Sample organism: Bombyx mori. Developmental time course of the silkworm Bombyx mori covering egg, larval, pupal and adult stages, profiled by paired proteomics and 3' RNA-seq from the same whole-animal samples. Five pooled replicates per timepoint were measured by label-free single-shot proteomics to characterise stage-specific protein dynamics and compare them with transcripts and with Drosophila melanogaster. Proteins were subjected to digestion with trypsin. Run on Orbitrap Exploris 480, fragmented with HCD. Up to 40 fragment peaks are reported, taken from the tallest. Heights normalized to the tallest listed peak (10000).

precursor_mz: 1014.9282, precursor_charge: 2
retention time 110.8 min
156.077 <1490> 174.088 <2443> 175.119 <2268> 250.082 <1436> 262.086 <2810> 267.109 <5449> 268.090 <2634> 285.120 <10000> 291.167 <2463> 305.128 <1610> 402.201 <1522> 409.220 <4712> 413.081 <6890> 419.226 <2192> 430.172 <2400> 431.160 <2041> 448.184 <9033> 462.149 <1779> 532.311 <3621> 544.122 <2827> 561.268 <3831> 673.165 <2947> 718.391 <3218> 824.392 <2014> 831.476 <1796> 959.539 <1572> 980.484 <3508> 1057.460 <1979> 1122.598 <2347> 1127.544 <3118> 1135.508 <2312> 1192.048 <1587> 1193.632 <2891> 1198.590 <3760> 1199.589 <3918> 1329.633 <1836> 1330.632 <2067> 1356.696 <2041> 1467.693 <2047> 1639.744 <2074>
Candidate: M[Oxidation]NC[Trioxidation]MEYAYQLWLQGSK 90%
Formula: C87H129N21O29S3
Calculated monoisotopic mass: 2027.8427 Da
Share of listed intensity explained: 32%
Cleavages seen: 12 of 15
Precursor neutral mass: 2027.842 Da
Peak labels: b2 262.086, y3 291.167, y4-NH3 402.201, b3 413.081, y4 419.226, y5 532.311, b4 544.122, b5 673.165, y6 718.391, y7 831.476, y8 959.539, y9 1122.598, y10 1193.632, y11 1356.696